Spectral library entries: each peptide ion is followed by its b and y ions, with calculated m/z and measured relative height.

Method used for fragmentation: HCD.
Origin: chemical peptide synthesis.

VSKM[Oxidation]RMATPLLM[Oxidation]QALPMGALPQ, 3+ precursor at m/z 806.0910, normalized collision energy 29
147.076	150	y1+
244.129	999	y2+
357.213	30	y3+
713.365	10	y7+
760.393	20	b13++
795.912	70	b14++
852.454	110	b15++
921.464	30	b8+
966.501	20	b17++
995.011	30	b18++
1030.530	80	b19++
1087.072	70	b20++
1244.685	10	b11+
1703.901	40	b15+

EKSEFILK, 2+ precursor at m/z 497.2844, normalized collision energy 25
147.113	460	y1+
258.145	60	b2+
260.197	380	y2+
345.177	30	b3+
373.281	110	y3+
432.763	390	y7++
474.219	20	b4+
520.349	220	y4+
621.288	10	b5+
649.392	110	y5+
734.372	50	b6+
736.424	999	y6+
847.456	50	b7+
864.519	10	y7+

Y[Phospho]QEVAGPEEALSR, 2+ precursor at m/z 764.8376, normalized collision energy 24
175.119	40	y1+
262.151	60	y2+
372.096	609	b2+
375.235	40	y3+
501.138	360	b3+
600.207	390	b4+
671.244	270	b5+
801.410	200	y7+
858.432	949	y8+
929.469	999	y9+
1028.537	370	y10+
1157.580	380	y11+

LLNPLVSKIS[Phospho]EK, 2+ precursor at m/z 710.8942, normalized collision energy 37
147.113	340	y1+
227.175	999	b2+
341.218	260	b3+
438.271	150	b4+
540.789	90	y9++
771.365	180	y6+
870.433	90	y7+
1080.570	170	y9+

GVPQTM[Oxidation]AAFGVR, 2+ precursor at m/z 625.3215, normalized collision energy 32
157.097	20	b2+
175.119	50	y1+
331.209	50	y3+
478.277	60	y4+
498.750	40	y9++
547.277	999	y10++
549.314	70	y5+
620.352	70	y6+
767.387	60	y7+
868.435	320	y8+
996.493	80	y9+
1093.546	70	y10+

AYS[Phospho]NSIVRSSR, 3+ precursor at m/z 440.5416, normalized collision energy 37
175.119	839	y1+
235.108	110	b2+
253.146	100	y4++
262.151	70	y2+
302.680	290	y5++
349.183	300	y3+
359.222	120	y6++
402.738	440	y7++
459.759	999	y8++
717.437	70	y6+

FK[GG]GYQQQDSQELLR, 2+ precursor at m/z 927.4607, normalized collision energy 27
175.119	130	y1+
288.203	80	y2+
390.214	320	b2+
401.287	110	y3+
447.235	90	b3+
530.330	90	y4+
610.298	140	b4+
658.388	70	y5+
738.357	150	b5+
745.420	270	y6+
853.926	250	y13++
860.447	250	y7+
866.416	120	b6+
988.506	330	y8+
994.474	60	b7+
1109.501	70	b8+
1116.564	440	y9+
1196.533	20	b9+
1244.623	350	y10+
1324.592	30	b10+
1407.686	160	y11+
1453.634	30	b11+
1464.708	999	y12+
1566.718	20	b12+
1679.802	40	b13+

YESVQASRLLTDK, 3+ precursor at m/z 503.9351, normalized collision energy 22
147.113	11	y1+
293.113	236	b2+
380.145	21	b3+
452.267	11	y8++
516.296	64	y9++
565.830	54	y10++
609.346	999	y11++
673.867	183	y12++

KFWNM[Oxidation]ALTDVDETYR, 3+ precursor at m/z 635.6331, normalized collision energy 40
175.119	619	y1+
276.171	90	b2+
288.650	70	b4++
338.182	180	y2+
362.168	490	b5++
397.686	40	b6++
439.230	380	y3+
462.250	90	b3+
568.273	699	y4+
576.293	300	b4+
683.299	999	y5+
723.328	190	b5+
782.368	480	y6+
794.365	300	b6+
897.395	400	y7+
907.449	70	b7+
998.443	460	y8+
1111.527	70	y9+
1123.524	70	b9+

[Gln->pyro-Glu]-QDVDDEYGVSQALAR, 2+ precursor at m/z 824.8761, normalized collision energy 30
175.119	190	y1+
246.156	250	y2+
326.135	180	b3+
359.240	140	y3+
430.277	130	y4+
441.162	200	b4+
556.189	420	b5+
558.336	120	y5+
645.368	939	y6+
685.231	310	b6+
744.436	170	y7+
801.458	999	y8+
848.294	80	b7+
905.316	100	b8+
964.521	579	y9+
1093.564	120	y10+
1208.591	70	y11+

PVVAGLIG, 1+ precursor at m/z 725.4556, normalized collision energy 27
189.123	30	y2+
197.128	50	b2+
296.197	160	b3+
367.234	190	b4+
424.255	190	b5+
430.266	80	y5+
529.334	50	y6+
537.340	999	b6+
650.424	739	b7+

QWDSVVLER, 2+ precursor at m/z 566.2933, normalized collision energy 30
175.119	160	y1+
304.162	120	y2+
315.145	60	b2+
417.246	430	y3+
430.172	30	b3+
516.314	919	y4+
615.382	270	y5+
616.273	10	b5+
702.414	480	y6+
817.441	999	y7+
1003.521	130	y8+

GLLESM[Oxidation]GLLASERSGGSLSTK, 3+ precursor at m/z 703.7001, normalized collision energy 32
147.113	220	y1+
171.113	480	b2+
248.160	200	y2+
284.197	350	b3+
335.193	210	y3+
413.239	50	b4+
446.746	50	y9++
448.277	30	y4+
511.267	30	y10++
535.309	50	y5+
554.783	230	y11++
590.302	370	y12++
592.330	20	y6+
646.844	490	y13++
649.352	30	y7+
703.386	539	y14++
731.897	829	y15++
736.384	50	y8+
759.385	20	b15++
805.414	270	y16++
848.930	999	y17++
892.485	60	y9+
913.452	689	y18++
930.496	30	b9+
969.994	260	y19++
1021.527	30	y10+
1108.559	180	y11+
1179.596	220	y12+
1292.680	170	y13+
1462.786	80	y15+